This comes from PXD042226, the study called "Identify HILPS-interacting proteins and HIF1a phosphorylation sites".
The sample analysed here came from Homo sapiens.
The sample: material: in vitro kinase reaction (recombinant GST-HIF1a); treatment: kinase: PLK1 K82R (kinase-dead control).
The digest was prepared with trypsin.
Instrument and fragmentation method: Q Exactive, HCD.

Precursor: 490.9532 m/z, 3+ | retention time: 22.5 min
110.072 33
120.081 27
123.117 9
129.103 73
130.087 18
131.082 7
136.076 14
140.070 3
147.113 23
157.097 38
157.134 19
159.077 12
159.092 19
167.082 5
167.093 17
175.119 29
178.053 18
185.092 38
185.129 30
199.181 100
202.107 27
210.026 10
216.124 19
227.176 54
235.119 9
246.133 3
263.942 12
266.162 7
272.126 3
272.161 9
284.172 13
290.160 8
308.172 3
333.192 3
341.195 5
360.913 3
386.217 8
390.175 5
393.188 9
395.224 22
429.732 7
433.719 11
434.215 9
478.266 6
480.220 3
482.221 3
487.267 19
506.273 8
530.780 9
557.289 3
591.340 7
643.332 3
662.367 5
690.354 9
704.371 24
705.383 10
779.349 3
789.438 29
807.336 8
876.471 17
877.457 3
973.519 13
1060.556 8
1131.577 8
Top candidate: ILIASPSPTH(cam)IHK
Certainty: 70%
Marked peaks:
* 110.072 = Imm-H
* 129.103 = y_1-H2O
* 130.087 = y_1-NH3
* 131.082 = internal-AS-CO
* 147.113 = y_1
* 157.097 = internal-SP-CO
* 157.134 = internal-IA-CO
* 159.077 = internal-AS
* 167.082 = internal-SP-H2O
* 185.092 = internal-SP
* 185.129 = internal-IA
* 199.181 = a_2
* 227.176 = b_2
* 266.162 = y_2-H2O
* 272.126 = internal-SPS
* 272.161 = internal-IAS
* 284.172 = y_2
* 308.172 = internal-H(cam)I
* 386.217 = y_6-H2O++
* 393.188 = internal-PTH(cam)
* 395.224 = y_6++
* 429.732 = y_7-H2O++
* 478.266 = y_8-H2O++
* 480.220 = internal-SPTH(cam)
* 487.267 = y_8++
* 506.273 = internal-PTH(cam)I
* 530.780 = y_9++
* 557.289 = y_10-H2O++
* 591.340 = y_4
* 643.332 = internal-PTH(cam)IH
* 690.354 = internal-PSPTH(cam)I
* 789.438 = y_6
* 876.471 = y_7
* 973.519 = y_8
* 1060.556 = y_9